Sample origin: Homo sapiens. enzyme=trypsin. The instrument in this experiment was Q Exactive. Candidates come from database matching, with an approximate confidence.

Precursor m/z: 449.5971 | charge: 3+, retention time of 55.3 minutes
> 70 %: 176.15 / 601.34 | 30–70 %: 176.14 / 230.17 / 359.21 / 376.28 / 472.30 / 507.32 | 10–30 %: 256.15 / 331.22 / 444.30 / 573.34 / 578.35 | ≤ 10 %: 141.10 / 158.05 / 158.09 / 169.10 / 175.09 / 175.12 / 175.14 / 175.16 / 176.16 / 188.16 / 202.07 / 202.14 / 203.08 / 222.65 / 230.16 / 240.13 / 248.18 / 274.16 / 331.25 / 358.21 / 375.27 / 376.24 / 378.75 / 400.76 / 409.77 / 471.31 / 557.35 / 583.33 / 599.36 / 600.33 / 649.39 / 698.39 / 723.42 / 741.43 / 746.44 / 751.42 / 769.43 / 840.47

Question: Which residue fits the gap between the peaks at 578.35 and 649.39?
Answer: The residue mass of alanine (A) is 71.04, which matches the gap of 71.04.

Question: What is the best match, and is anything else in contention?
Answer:
  (+229.16)-EIEPAAMK(+229.16) (0.99)

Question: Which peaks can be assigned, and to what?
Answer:
b3: 601.34
b1: 359.21
b2: 472.30
y1: 376.28
y2: 507.32
intact tag: 230.17
y3: 578.35
a3: 573.34
a2: 444.30
a1: 331.22
b5: 769.43
y4: 649.39
b4: 698.39
PA-CO internal: 141.10
PA internal: 169.10
a5: 741.43
b3-H2O: 583.33
PAA internal: 240.13
b5-H2O: 751.42
y5: 746.44
b6: 840.47

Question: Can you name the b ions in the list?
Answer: b1, b2, b3, b4, b5 and b6.